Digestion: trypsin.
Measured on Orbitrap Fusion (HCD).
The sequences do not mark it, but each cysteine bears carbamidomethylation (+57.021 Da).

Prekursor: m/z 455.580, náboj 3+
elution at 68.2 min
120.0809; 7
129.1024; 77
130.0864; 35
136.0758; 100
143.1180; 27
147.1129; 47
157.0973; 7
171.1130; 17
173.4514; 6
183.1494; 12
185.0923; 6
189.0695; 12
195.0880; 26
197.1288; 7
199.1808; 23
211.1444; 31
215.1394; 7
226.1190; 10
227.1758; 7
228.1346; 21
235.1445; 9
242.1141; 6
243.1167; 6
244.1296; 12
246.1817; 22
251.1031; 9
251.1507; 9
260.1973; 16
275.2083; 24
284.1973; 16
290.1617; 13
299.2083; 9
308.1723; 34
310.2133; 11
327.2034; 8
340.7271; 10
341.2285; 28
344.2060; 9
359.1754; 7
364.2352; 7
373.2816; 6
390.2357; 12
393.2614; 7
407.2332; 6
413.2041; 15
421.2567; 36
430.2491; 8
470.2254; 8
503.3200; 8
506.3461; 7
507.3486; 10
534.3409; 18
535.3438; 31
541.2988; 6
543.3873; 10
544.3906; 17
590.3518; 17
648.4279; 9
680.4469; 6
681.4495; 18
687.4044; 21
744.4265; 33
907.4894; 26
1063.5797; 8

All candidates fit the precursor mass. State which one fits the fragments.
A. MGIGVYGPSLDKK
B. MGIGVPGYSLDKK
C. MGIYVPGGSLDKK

Choose A, MGIGVYGPSLDKK.

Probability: 0.99
Matched peaks:
y1-H2O+ 129.1024
y1-NH3+ 130.0864
imm(Y) 136.0758
y1+ 147.1129
b2+ 189.0695
internal GIG 228.1346
internal GPS 242.1141
y2+ 275.2083
internal GIGV 327.2034
y6++ 344.2060
b4+ 359.1754
y3+ 390.2357
internal PSLD 413.2041
y4+ 503.3200
internal PSLDK 541.2988
y5+ 590.3518
y6+ 687.4044
y7+ 744.4265
y8+ 907.4894
y10+ 1063.5797